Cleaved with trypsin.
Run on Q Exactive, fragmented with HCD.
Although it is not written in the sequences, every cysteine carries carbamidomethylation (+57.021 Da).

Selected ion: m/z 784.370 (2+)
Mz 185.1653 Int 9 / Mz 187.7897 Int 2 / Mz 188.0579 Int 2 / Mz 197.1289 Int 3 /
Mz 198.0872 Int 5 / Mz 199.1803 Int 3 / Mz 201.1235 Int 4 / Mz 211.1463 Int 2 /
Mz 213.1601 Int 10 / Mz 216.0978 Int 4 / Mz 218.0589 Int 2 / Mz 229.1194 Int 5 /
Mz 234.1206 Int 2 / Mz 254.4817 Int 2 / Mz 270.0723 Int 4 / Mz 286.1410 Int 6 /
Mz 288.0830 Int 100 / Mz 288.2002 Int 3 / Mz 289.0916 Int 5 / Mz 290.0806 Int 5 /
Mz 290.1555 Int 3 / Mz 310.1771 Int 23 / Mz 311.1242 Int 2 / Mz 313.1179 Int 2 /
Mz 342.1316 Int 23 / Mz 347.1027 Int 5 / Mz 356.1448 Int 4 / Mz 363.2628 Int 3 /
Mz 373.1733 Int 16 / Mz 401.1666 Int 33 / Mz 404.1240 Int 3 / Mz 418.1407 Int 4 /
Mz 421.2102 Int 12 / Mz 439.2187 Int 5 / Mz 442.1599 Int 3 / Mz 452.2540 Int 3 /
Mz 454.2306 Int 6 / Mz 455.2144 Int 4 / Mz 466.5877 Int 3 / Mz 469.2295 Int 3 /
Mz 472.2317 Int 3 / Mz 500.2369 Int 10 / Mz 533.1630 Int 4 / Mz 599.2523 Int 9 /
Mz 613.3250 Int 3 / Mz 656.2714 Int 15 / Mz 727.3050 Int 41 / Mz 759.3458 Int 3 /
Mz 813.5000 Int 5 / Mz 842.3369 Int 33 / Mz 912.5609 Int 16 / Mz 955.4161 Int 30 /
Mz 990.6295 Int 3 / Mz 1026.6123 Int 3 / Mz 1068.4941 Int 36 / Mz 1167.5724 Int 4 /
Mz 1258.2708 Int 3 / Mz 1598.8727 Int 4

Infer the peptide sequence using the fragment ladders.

For precursor m/z 784.370 and charge 2+: neutral mass 1566.725 Da.

Take water plus a proton (19.018) as the start and read the y series from the C-terminus:
y2 310.1771: +291.1593 = a gap, perhaps K + Y
y3 439.2187: +129.0416 = E
y4 599.2523: +160.0336 = C(+57.02)
y5 656.2714: +57.0191 = G
y6 727.3050: +71.0336 = A
y7 842.3369: +115.0319 = D
y8 955.4161: +113.0792 = L/I
y9 1068.4941: +113.0780 = L/I
y10 1167.5724: +99.0783 = V
Interval from the last y ion to the full peptide (MH+): 400.16 = an unresolved gap

For the b series, read from the N-terminus and start from a proton (1.007):
b 288.0830: +287.0757 = an unresolved gap
b 401.1666: +113.0836 = L/I
b 500.2369: +99.0703 = V
b 613.3250: +113.0881 = L/I

These steps get as far as {287.0757}LVLLDAGCE{291.1593}, leaving the gaps open. Mass does not tell L from I, so L stands for either.

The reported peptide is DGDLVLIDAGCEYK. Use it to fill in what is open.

DGD accounts for the 287.0757 gap (calc. 287.075).
YK accounts for the 291.1593 gap (calc. 291.158).
Peptide mass: 1566.724 Da (calculated).

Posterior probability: 99%
Peak labels: [(185.1653, "int LV-CO"), (201.1235, "int DL-CO"), (213.1601, "int LV"), (218.0589, "int GC"), (229.1194, "int DL"), (270.0723, "b3-H2O"), (286.1410, "int GDL"), (288.0830, "b3"), (290.0806, "int CE"), (310.1771, "y2"), (347.1027, "int GCE"), (373.1733, "a4"), (401.1666, "b4"), (404.1240, "int DAGC"), (418.1407, "int AGCE"), (421.2102, "y3-H2O"), (439.2187, "y3"), (500.2369, "b5"), (599.2523, "y4"), (613.3250, "b6"), (656.2714, "y5"), (727.3050, "y6"), (842.3369, "y7"), (955.4161, "y8"), (1068.4941, "y9"), (1167.5724, "y10")]